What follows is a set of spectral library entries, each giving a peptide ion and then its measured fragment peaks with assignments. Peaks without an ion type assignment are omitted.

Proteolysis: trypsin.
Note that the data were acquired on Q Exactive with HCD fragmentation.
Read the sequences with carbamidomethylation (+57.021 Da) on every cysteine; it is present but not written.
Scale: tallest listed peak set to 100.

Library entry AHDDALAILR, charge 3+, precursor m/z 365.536
86.097   100% [L/I immonium]
110.071   6% [H immonium]
157.133   25% [internal AL-CO]
158.092   3% [y1-NH3]
175.119   19% [y1]
185.128   6% [internal AL]
209.104   6% [b2]
271.176   4% [y2-NH3]
288.202   18% [y2]
401.286   18% [y3]
439.156   8% [b4]
472.324   28% [y4]
482.199   5% [a5]
510.193   23% [b5]
623.277   7% [b6]
Posterior probability: 0.99

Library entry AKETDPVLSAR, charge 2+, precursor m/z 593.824
84.081   9% [K-NH3 immonium]
86.097   100% [L/I immonium]
175.119   12% [y1]
200.140   13% [b2]
329.181   6% [b3]
545.255   10% [b5]
584.823   8% [parent-H2O²⁺]
642.393   29% [y6]
757.415   6% [y7]
858.468   11% [y8]
987.503   16% [y9]
Posterior probability: 0.99

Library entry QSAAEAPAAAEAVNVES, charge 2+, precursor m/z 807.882
186.123   45% [internal VN-CO]
201.087   37% [internal AE]
214.118   87% [internal VN]
216.097   27% [b2]
217.081   100% [y2-H2O]
229.118   36% [internal VE]
235.092   43% [y2]
272.124   37% [internal AAE]
285.155   27% [internal AVN]
287.134   24% [b3]
341.145   43% [b4-NH3]
343.161   63% [internal NVE]
430.191   20% [y4-H2O]
440.212   41% [internal PAAAE]
469.203   21% [b5-H2O]
470.188   34% [b5-NH3]
487.214   35% [b5]
511.250   54% [internal PAAAEA]
540.238   38% [b6-H2O]
541.226   26% [b6-NH3]
558.250   53% [b6]
726.339   24% [b8]
797.377   50% [b9]
868.416   36% [b10]
997.455   36% [b11]
1068.494   54% [b12]
Posterior probability: 0.99

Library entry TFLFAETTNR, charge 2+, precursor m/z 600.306
84.045   6% [E-H2O immonium]
86.097   44% [L/I immonium]
102.055   4% [E immonium]
120.081   38% [F immonium]
175.119   13% [y1]
221.128   100% [a2]
233.165   16% [internal FL-CO]
249.123   89% [b2]
261.159   11% [internal FL]
362.207   23% [b3]
390.210   5% [y3]
491.257   17% [y4]
620.298   27% [y5]
691.336   60% [y6]
820.390   4% [y7-H2O]
838.404   78% [y7]
951.488   54% [y8]
Posterior probability: 0.99

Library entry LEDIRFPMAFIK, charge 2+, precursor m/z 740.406
120.081   78% [F immonium]
129.102   42% [y1-H2O]
130.086   39% [y1-NH3]
147.113   87% [y1]
215.139   16% [a2]
243.133   12% [b2]
260.197   51% [y2]
358.162   9% [b3]
407.266   18% [y3]
478.304   9% [y4]
501.756   7% [b8²⁺]
537.275   17% [b9²⁺]
561.827   100% [y9²⁺]
610.811   13% [b10²⁺]
619.343   13% [y10²⁺]
627.348   9% [b5]
706.393   9% [y6]
774.421   7% [b6]
853.464   9% [y7]
1002.506   11% [b8]
1045.548   7% [a9]
1073.543   57% [b9]
1192.620   17% [a10]
1220.612   94% [b10]
1305.704   18% [a11]
1333.698   37% [b11]
Posterior probability: 0.99

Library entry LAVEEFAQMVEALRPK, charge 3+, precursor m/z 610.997
143.118   11% [internal AV-CO]
157.133   83% [a2]
171.112   8% [internal AV]
185.128   100% [b2]
200.103   8% [internal AQ]
201.123   22% [internal VE-CO]
229.118   33% [internal VE]
244.165   32% [y2]
259.091   13% [internal EE]
284.196   13% [b3]
347.171   10% [internal FAQ]
358.160   18% [internal VEE]
388.149   10% [internal EEF-H2O]
400.266   28% [y3]
406.160   10% [internal EEF]
429.199   8% [internal AVEE]
513.350   17% [y4]
527.791   7% [y9-NH3²⁺]
571.820   16% [y10²⁺]
584.386   40% [y5]
645.354   34% [y11²⁺]
700.870   9% [y12-H2O²⁺]
701.367   9% [y12-NH3²⁺]
709.875   50% [y12²⁺]
713.429   85% [y6]
765.393   15% [y13-H2O²⁺]
774.396   72% [y13²⁺]
812.497   64% [y7]
823.930   85% [y14²⁺]
859.450   44% [y15²⁺]
888.447   12% [b8]
943.537   60% [y8]
1054.575   7% [y9-NH3]
1071.594   34% [y9]
1142.631   28% [y10]
1289.699   10% [y11]
Posterior probability: 0.99